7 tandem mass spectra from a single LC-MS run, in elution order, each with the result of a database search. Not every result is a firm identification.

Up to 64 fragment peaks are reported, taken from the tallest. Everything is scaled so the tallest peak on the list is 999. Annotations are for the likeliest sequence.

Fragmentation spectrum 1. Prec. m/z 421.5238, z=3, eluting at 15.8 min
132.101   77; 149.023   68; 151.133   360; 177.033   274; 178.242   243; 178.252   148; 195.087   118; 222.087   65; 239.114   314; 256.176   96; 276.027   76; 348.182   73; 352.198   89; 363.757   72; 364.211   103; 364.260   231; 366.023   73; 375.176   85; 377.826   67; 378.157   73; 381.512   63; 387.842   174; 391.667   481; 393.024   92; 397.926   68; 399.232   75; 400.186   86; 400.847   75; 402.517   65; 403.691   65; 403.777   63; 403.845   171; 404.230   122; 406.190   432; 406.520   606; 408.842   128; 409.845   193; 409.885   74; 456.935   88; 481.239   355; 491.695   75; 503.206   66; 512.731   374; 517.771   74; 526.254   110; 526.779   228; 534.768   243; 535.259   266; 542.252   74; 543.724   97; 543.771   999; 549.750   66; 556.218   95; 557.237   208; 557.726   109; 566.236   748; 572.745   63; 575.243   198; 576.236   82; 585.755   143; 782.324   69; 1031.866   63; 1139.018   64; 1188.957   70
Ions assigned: -
Top candidate: unknown

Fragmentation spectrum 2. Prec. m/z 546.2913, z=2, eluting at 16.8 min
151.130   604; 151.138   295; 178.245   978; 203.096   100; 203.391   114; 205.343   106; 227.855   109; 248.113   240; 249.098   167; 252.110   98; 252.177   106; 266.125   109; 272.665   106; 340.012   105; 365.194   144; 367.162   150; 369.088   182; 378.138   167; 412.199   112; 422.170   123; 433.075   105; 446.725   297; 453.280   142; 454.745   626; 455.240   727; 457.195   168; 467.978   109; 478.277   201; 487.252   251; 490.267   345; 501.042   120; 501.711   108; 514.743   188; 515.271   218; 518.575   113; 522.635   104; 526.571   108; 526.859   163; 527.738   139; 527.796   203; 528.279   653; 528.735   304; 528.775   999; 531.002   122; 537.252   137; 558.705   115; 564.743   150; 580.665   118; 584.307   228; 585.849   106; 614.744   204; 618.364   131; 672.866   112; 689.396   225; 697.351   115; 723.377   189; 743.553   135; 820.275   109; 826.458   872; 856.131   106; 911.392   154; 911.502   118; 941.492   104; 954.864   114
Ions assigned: b2-H2O (248.113), b2-NH3 (249.098), b2 (266.125), internal KPNI (453.280), b8-H2O 2+ (454.745), b8-NH3 2+ (455.240), b4-NH3 (457.195), y4 (490.267), b5-H2O (584.307), y5 (618.364), y6 (689.396), y7 (826.458)
Top candidate: QHHAKPNIF
Confidence: 0.90
Not ruled out: n/a
Mods: none
Backbone bonds with an ion: 4 of 8

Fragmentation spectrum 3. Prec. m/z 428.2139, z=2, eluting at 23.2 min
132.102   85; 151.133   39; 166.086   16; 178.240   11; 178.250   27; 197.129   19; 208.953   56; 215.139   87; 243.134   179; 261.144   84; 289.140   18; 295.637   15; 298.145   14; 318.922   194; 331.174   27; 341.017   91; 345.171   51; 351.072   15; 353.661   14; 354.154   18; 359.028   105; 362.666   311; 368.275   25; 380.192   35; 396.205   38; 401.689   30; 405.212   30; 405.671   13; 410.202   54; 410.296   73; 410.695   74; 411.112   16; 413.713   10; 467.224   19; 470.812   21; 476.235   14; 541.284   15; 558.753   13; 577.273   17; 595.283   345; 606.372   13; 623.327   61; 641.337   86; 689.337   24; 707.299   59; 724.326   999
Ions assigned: y1 (132.102), y2-H2O (243.134), y2 (261.144), b5-H2O 2+ (289.140), b5 2+ (298.145), b6-H2O 2+ (353.661), b6-NH3 2+ (354.154), b6 2+ (362.666), b3 (380.192), b4 (467.224), y4 (476.235), b5-H2O (577.273), b5 (595.283), b6-NH3 (707.299), b6 (724.326)
Top candidate: HLESQEL
Confidence: 0.60
Not ruled out: n/a

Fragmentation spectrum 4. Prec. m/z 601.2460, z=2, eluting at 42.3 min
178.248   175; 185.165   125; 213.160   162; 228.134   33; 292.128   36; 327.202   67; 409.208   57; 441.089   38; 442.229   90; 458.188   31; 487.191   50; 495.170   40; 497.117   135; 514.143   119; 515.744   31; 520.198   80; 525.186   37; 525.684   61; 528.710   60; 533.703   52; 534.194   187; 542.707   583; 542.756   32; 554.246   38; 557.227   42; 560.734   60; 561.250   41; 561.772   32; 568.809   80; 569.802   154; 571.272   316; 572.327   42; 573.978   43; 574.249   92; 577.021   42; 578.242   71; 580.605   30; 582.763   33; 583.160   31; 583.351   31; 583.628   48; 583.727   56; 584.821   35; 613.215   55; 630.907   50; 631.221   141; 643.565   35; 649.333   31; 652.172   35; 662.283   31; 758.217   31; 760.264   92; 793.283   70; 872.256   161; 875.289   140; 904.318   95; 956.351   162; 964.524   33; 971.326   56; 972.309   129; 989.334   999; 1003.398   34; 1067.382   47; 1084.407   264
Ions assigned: -
Top candidate: unidentified

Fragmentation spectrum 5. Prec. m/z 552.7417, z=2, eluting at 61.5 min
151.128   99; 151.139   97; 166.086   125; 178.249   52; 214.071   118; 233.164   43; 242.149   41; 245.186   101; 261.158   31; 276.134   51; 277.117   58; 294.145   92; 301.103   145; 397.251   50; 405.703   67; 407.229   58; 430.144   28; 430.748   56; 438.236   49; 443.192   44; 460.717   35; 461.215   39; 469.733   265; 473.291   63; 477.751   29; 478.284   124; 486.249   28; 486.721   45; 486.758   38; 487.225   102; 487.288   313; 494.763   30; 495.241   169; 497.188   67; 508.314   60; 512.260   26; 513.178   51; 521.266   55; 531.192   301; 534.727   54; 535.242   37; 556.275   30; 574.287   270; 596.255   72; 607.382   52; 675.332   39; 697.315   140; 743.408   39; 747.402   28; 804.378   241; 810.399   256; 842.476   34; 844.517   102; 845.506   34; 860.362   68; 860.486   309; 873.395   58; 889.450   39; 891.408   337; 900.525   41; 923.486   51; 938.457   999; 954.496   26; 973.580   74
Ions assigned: b4-H2O (443.192), b4 (461.215), y4 (531.192), b5-H2O (556.275), b5 (574.287), y7 (860.362)
Top candidate: MIDTLMM(+15.99)AY
Confidence: 0.30
Not ruled out: MIDTLM(+15.99)MAY 0.05
These differ only in where the modification sits.
Further peaks fit a co-eluting peptide: IPNENELQF/2 at m/z 552.27, with y1 (166.086), y2 (294.145), y3 (407.229), b6 (697.315), b7 (810.399), b8 (938.457)

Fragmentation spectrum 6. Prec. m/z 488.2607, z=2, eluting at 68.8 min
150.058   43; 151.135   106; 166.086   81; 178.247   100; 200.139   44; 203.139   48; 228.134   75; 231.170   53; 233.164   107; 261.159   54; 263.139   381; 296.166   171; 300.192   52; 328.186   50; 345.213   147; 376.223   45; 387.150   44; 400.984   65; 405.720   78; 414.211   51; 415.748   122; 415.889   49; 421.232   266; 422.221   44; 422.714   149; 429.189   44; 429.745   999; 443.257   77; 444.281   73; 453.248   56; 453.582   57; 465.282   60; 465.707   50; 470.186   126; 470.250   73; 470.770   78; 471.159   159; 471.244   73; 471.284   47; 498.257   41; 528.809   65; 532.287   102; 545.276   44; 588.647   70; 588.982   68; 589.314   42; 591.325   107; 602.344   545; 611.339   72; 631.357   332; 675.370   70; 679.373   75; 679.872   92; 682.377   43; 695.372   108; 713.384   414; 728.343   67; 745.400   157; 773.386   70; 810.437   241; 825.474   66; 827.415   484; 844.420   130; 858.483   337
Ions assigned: y1 (166.086), y2 (263.139), y3 (376.223), b7-H2O (695.372), b7 (713.384), y7-H2O (773.386), b8 (810.437), y8-H2O (844.420)
Top candidate: LAATQDLPF
Confidence: 0.55
Not ruled out: n/a
Further peaks fit a co-eluting peptide: DRFLVNLV/2 at m/z 488.28, with y2 (231.170), y3 (345.213), y4 (444.281), b4 (532.287), b5 (631.357), b6 (745.400), b7 (858.483)

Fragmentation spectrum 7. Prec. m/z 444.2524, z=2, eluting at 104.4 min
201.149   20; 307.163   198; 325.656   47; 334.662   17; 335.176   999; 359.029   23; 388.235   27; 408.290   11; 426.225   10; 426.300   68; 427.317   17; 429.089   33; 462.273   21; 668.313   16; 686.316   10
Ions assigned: -
Top candidate: no peptide assigned

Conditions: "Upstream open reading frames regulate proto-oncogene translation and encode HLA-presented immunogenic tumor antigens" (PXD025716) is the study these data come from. The sample is from Homo sapiens. Sample conditions: material: CD34-enriched hematopoietic progenitor cells from mobilized blood; clinical group: benign (no hematological malignancy); extract: HLA class I peptides (W6/32 immunoaffinity); method: nano-LC-MS/MS, Orbitrap Fusion Lumos, CID, positive. No protease was added before measurement. For these spectra the fragmentation method was CID.